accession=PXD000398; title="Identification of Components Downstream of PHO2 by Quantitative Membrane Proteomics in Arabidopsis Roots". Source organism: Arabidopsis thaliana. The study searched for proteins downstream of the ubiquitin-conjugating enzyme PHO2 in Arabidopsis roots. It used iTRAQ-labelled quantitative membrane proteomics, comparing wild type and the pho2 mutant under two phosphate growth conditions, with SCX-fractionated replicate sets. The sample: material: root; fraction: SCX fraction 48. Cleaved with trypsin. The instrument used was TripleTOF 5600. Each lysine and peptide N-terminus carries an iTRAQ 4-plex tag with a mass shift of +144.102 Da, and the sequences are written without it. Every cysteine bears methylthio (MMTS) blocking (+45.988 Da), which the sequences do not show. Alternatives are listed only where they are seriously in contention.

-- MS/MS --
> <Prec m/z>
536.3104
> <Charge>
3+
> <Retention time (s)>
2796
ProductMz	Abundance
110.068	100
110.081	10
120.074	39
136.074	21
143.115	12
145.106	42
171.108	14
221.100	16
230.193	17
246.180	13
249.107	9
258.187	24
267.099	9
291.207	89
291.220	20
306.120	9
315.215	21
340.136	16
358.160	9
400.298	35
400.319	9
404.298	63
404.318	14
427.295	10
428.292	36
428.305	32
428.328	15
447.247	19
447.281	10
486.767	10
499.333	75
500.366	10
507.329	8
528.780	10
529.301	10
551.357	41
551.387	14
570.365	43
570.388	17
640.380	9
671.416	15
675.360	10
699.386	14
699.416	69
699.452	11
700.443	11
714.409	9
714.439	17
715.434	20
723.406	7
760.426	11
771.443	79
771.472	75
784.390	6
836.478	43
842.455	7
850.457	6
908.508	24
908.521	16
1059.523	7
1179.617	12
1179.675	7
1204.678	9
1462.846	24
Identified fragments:
| m/z | ion |
|---|---|
| 771.44 | y5 |
| 499.33 | b4 |
| 699.42 | b6 |
| 404.30 | y2 |
| 570.37 | b5 |
| 836.48 | b7 |
| 551.36 | y3 |
| 400.30 | a3 |
| 428.31 | b3 |
| 908.51 | y6 |
| 136.07 | Imm-Y |
| 315.22 | b2 |
| 291.22 | y1 |
| 447.25 | b8++ |
| 714.44 | y4 |
| 671.42 | a6 |
| 1179.62 | y9 |
| 675.36 | y11++ |
| 528.78 | b9++ |
Proposed peptide: IGIAAEHGYFLK, probability 99%
Modified residues: only the fixed ones; Chemical formula: C71[13C]6H119N17[15N]2O18; Precursor error: -1.8 ppm; Share of listed intensity explained: 44%; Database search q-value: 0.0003; Measured neutral mass: 1605.909 Da